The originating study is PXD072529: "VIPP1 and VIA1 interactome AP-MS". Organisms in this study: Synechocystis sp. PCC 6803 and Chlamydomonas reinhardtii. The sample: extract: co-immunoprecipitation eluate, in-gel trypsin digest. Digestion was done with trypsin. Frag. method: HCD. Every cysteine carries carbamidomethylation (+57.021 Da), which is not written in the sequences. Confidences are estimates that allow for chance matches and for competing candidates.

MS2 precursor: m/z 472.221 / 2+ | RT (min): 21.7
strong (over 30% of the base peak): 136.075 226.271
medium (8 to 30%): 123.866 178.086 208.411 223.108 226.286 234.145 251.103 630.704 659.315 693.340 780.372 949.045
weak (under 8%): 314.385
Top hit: YSSSGVESK - 90%
Calculated mass: 942.4294 Da | Explained intensity: 51% | Bonds covered: 3 of 8 | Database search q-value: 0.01 | Protein match: 38 kDa ribosome-associated protein (Rap38, Q6Y682) | Residues: 51-59 | Species: Chlamydomonas reinhardtii | Order taken from the database: S3-E7, S8-K9
Assigned peaks: y_2 = 234.15 | y_7 = 693.34 | y_8 = 780.37 | b_2 = 251.10 | a_2 = 223.11 | imm(Y) = 136.08